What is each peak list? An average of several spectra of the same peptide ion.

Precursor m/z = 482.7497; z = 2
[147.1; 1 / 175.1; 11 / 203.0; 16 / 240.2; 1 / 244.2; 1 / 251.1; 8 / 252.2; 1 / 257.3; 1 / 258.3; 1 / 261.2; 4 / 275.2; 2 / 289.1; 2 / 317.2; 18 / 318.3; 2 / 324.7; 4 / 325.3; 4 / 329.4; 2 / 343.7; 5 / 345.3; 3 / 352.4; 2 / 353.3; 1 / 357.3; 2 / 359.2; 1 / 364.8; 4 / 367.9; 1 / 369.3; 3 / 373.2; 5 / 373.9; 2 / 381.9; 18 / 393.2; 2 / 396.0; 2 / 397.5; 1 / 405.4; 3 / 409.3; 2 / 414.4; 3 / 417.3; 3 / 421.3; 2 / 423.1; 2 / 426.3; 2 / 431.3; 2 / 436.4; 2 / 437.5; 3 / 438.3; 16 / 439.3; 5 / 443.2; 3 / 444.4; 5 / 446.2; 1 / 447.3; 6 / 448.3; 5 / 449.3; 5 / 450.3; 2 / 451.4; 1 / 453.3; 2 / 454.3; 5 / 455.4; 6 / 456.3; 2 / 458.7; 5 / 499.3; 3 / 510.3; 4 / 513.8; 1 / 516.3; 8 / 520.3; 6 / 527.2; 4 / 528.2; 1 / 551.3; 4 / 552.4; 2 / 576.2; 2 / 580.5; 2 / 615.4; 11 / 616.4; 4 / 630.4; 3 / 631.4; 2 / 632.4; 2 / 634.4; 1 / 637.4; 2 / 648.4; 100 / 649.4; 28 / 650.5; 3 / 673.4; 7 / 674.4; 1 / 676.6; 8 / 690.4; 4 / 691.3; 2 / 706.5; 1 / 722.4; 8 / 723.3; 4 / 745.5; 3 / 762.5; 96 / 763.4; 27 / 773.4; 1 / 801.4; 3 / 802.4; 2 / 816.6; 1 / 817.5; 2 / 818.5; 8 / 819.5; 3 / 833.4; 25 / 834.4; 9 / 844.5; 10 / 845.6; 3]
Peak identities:
175.1  a2
203.0  b2
275.2  y2
317.2  b3
381.9  y6^2+
421.3  y3-17
438.3  y3
439.3  y3 isotope
499.3  a5
510.3  b5-17
551.3  y4
552.4  y4 isotope
648.4  y5
649.4  y5 isotope
673.4  b6-17
674.4  b6-17 isotope
690.4  b6
691.3  b6 isotope
762.5  y6
763.4  y6 isotope
801.4  b7-17
802.4  b7-17 isotope
818.5  b7
819.5  b7 isotope
833.4  y7
834.4  y7 isotope
Candidate peptides:
#1 MANPLYQK (firm)
Modifications: none; Matched intensity: 64%; Bond coverage: 7 of 7; Organism: Escherichia coli

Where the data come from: The sample derives from Escherichia coli. Fragmentation by CID. Low-resolution MS/MS; allow 0.5 m/z on fragment masses.